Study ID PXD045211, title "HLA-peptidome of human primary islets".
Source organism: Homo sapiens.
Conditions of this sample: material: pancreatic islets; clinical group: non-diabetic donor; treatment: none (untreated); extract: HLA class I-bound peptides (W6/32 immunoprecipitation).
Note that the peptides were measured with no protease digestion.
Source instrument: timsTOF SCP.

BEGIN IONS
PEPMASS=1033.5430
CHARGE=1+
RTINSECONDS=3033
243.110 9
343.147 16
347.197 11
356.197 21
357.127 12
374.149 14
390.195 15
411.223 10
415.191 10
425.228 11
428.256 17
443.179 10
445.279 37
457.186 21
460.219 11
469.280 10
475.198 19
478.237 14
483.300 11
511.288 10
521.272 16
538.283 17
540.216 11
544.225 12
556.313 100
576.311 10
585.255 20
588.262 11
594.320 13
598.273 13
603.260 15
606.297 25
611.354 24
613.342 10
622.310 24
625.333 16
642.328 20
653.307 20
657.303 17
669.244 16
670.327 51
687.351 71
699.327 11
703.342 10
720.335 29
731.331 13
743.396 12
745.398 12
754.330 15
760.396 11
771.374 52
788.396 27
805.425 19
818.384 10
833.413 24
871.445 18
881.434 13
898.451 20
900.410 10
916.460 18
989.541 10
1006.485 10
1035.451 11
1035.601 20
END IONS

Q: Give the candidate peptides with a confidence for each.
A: {"SLINQMTQV": "99%"}

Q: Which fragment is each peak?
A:
* 243.110 = internal NQ
* 347.197 = y3
* 356.197 = internal INQ
* 374.149 = internal NQM
* 411.223 = b4-17
* 428.256 = b4
* 460.219 = y4-18
* 469.280 = internal LINQ
* 475.198 = internal NQMT
* 478.237 = y4
* 556.313 = b5
* 606.297 = y5
* 670.327 = b6-17
* 687.351 = b6
* 720.335 = y6
* 760.396 = a7
* 771.374 = b7-17
* 788.396 = b7
* 833.413 = y7
* 898.451 = b8-18
* 916.460 = b8

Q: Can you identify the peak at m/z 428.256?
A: At m/z 428.256 the ion is b4, which denotes the first 4 residues (SLIN), charge 1+.

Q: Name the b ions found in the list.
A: b4, b5, b6, b7 and b8.